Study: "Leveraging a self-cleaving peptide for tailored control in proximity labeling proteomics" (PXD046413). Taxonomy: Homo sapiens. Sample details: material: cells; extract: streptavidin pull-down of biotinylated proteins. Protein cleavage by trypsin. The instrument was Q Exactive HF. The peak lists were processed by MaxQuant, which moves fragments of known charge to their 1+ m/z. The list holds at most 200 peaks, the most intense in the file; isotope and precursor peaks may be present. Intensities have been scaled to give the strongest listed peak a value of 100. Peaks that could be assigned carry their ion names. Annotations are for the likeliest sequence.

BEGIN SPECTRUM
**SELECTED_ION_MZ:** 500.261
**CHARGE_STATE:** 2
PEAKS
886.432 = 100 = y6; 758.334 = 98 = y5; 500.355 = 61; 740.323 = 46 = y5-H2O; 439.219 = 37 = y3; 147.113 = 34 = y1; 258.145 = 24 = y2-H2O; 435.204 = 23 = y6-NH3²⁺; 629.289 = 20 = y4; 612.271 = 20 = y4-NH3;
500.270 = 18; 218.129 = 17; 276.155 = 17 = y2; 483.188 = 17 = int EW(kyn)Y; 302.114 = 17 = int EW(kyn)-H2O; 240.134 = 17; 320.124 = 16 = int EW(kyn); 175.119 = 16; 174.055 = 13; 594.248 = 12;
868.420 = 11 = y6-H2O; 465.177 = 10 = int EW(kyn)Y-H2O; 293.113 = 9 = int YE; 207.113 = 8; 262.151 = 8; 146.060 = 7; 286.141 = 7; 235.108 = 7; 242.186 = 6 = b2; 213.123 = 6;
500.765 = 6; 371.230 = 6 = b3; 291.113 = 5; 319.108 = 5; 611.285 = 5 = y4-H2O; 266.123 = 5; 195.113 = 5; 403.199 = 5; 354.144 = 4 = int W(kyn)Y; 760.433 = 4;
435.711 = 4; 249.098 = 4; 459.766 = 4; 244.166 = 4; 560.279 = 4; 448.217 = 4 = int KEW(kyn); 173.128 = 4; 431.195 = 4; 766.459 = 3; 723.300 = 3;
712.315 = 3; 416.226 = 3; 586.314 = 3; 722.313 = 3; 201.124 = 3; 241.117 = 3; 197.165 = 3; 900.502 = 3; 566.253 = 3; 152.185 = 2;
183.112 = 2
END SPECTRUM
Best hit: IKEW(kyn)YEK
Certainty: 0.90
Monoisotopic mass: 998.5073 Da | Matched intensity: 64% | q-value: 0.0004 | Organism: Homo sapiens | Observed mass: 998.507 Da | Order taken from the database: none